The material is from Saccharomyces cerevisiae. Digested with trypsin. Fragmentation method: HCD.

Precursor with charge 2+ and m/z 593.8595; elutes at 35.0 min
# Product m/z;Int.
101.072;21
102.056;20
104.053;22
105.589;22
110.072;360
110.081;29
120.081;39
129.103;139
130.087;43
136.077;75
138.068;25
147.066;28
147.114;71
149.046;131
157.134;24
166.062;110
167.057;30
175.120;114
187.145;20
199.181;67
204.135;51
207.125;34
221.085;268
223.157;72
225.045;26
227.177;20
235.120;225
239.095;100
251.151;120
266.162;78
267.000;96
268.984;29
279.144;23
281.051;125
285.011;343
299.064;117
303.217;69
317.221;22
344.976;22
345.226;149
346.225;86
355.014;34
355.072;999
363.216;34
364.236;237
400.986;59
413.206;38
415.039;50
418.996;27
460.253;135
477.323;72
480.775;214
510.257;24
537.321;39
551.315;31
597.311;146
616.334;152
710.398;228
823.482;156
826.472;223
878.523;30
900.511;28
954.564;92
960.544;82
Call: LIHLLHN[Deamidated]GLR, 0.99
Mods: deamidation on N7 | Elemental formula: C54H91N17O13 | Calculated monoisotopic mass: 1185.6982 Da | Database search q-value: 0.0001 | Neutral mass: 1185.704 Da
Fragment assignments: 110.072 [H immonium] | 175.120 [y1] | 199.181 [a2] | 227.177 [b2] | 345.226 [y3] | 346.225 [b3-H2O] | 364.236 [b3] | 460.253 [y4] | 477.323 [b4] | 480.775 [y8++] | 537.321 [y9++] | 597.311 [y5] | 710.398 [y6] | 823.482 [y7] | 960.544 [y8]